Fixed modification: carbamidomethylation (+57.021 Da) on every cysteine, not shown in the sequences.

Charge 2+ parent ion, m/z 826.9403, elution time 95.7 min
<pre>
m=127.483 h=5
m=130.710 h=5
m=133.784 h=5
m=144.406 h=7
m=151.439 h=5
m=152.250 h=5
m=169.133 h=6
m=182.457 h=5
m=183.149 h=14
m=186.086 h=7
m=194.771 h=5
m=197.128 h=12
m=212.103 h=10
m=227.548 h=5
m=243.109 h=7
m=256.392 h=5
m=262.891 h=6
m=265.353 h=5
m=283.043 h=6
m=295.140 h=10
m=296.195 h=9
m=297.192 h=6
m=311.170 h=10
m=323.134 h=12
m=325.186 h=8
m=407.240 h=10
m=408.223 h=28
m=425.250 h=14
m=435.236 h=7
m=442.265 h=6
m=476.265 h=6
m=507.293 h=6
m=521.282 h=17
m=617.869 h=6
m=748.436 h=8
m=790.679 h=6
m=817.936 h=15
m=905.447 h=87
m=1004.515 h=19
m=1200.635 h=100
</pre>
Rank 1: QGGPIPVVPTADFQAR [90%]
Formula: C74H117N21O22
Calculated monoisotopic mass: 1651.8682 Da
Precursor mass error: -1.3 ppm
Intensity explained: 63%
Cleavages seen: 6 of 15
Measured neutral mass: 1651.866 Da
Identified fragments: 521.28 (y4); 905.45 (y8); 1004.52 (y9); 1200.64 (y11); 186.09 (b2); 243.11 (b3); 748.44 (b8); 323.13 (b4-NH3); 435.24 (b5-H2O); 817.94 (prec-H2O²⁺); 169.13 (int(PV-CO)); 197.13 (int(PV)); 212.10 (int(GGP)); 296.20 (int(PVV)); 325.19 (int(GGPI))

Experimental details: Organism(s): Sparus aurata. Sample details: material: liver; trial: net handling; time: 45 days. Proteolysis was carried out with trypsin. MS instrument: Q Exactive.